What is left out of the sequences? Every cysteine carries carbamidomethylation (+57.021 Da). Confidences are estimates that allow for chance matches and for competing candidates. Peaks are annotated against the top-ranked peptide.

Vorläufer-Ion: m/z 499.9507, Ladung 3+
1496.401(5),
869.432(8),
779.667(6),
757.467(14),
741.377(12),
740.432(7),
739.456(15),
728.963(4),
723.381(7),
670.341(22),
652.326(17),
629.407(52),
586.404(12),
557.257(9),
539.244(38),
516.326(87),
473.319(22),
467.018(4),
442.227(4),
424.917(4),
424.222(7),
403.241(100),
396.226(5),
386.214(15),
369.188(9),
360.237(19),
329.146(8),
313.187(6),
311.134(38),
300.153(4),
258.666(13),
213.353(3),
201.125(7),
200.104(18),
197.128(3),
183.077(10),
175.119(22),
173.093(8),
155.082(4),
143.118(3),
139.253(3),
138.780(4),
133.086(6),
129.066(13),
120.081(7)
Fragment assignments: 175.119 y1+ +R, 403.241 y3+ +GK(+43.01), 516.326 y4+ +L, 258.666 y4++, 629.407 y5+ +L, 757.467 y6+ +Q, 329.146 b3+ +EAQ, 442.227 b4+ +L, 557.257 b5+ +D, 670.341 b6+ +L, 741.377 b7+ +A, 869.432 b8+ +Q, 386.214 y3-NH3+, 740.432 y6-NH3+, 183.077 b2-H2O+, 311.134 b3-H2O+, 424.222 b4-H2O+, 539.244 b5-H2O+, 652.326 b6-H2O+, 173.093 a2+, 200.104 AQ internal, 300.153 DLA internal, 313.187 AQL internal
Interpretation: EAQLDLAQLLGK(+43.01)R
P(correct): 90%
Modifications: carbamylation on K12; Precursor error: -0.5 ppm; Order not fixed by the main ion series: E1-Q3, G11-K12

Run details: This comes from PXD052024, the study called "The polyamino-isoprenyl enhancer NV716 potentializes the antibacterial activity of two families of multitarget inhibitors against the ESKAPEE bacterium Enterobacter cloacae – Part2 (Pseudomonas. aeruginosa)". Sample species: Pseudomonas aeruginosa BWHPSA046. Sample conditions: strain: PAO1; material: total cell lysate; extract: streptavidin enrichment of desthiobiotin-clicked proteins. Proteins were cut into peptides with trypsin. What were the spectra measured on? Q Exactive Plus. Peaks come from MaxQuant's processed lists, in which most multiply charged fragments are given as 1+.